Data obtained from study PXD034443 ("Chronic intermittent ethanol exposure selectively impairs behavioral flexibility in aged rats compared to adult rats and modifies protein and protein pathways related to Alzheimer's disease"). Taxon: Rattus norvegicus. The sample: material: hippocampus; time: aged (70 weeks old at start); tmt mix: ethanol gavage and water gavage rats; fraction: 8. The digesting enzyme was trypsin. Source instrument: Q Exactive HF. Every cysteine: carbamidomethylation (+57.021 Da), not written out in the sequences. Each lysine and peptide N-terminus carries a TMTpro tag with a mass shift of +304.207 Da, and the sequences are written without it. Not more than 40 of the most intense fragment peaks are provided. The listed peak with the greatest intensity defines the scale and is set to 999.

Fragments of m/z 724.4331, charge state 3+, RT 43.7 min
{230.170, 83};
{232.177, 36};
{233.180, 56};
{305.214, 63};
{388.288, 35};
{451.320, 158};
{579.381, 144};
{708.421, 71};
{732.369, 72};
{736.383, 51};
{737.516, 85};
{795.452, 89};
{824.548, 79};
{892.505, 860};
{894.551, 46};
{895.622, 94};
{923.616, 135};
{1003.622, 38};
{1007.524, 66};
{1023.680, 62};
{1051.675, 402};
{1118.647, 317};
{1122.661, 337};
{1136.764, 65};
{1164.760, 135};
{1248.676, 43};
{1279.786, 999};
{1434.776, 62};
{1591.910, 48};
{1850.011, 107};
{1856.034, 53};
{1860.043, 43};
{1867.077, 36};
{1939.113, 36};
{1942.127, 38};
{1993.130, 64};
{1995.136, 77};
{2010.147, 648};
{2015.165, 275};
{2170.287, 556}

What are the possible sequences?
KSVQIDPSEQK
Probability: 99%

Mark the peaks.
y1+ 451.320, y2+ 579.381, y3+ 708.421, y4+ 795.452, y5+ 892.505, y6+ 1007.524, y8+ 1248.676, y10+ 1434.776, b1+ 737.516, b2+ 824.548, b3+ 923.616, b4+ 1051.675, b5+ 1164.760, b6+ 1279.786, a3+ 895.622, a4+ 1023.680, a5+ 1136.764, tag ion 305.214